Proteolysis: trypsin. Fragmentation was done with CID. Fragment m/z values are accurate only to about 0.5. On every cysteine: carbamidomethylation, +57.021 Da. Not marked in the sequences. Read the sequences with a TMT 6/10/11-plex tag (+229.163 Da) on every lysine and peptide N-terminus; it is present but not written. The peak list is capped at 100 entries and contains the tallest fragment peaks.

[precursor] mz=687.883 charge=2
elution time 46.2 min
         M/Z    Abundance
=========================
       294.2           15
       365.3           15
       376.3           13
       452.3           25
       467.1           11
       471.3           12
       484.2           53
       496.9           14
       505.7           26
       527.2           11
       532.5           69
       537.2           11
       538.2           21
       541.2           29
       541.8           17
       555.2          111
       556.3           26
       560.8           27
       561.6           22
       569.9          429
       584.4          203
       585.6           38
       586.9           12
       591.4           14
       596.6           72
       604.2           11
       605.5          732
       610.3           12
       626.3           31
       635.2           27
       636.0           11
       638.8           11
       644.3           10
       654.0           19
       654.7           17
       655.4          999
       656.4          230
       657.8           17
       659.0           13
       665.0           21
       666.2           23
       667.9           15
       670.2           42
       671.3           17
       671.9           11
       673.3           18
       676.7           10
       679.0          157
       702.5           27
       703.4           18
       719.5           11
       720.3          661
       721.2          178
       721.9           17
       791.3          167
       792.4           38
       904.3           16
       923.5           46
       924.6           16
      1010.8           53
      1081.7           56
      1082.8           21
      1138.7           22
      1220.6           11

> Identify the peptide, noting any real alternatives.
- QLLAPGNSAGAF - 0.99

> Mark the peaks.
y5 452.3; b3 584.4; b3 M+1 585.6; b4 655.4; b4 M+1 656.4; precursor-H2O++ 679.0; y8-H2O 702.5; y8 720.3; y8 M+1 721.2; y9 791.3; b7 923.5; b7 M+1 924.6; b8 1010.8; b9 1081.7; b9 M+1 1082.8; b10 1138.7

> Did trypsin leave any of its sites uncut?
The peptide contains none.

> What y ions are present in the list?
y5, y8 and y9.

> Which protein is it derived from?
Tyrosine-protein kinase Lyn (LYN, P07948), residues 142 to 153.